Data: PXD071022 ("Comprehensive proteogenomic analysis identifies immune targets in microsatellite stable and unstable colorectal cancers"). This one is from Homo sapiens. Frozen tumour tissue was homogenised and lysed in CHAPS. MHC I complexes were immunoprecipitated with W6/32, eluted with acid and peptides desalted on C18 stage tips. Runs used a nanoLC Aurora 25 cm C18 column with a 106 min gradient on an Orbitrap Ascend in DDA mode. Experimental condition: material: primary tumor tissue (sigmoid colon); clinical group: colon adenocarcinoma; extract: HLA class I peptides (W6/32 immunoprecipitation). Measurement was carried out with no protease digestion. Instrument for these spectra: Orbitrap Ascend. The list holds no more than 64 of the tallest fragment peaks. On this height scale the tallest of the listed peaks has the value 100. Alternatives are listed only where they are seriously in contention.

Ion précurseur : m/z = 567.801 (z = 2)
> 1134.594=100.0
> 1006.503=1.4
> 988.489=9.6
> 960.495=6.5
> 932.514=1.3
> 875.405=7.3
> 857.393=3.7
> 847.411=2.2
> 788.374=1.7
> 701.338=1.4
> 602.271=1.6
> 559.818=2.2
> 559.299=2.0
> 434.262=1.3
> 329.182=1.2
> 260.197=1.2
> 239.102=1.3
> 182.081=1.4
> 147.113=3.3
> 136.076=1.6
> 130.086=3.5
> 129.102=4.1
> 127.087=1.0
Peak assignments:
y1 +K 147.113
y2 +L 260.197
y4 +SS 434.262
y8 932.514
b5 602.271
b6 +V 701.338
b7 +S 788.374
b8 +S 875.405
b9 +L 988.489
y1-H2O 129.102
y1-NH3 130.086
b8-H2O 857.393
a8 847.411
a9 960.495
precursor 1134.594
Suggested sequence: AMNREVSSLK
Est. probability: 0.99
Modified residues: none | Elemental formula: C46H83N15O16S | Monoisotopic mass: 1133.5863 Da | Intensity explained: 93% | Bond coverage: 6 of 9 | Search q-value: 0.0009 | Protein match: Myosin-9 (MYH9, P35579) | Residues whose order the peaks leave open: A1-M2, N3-E5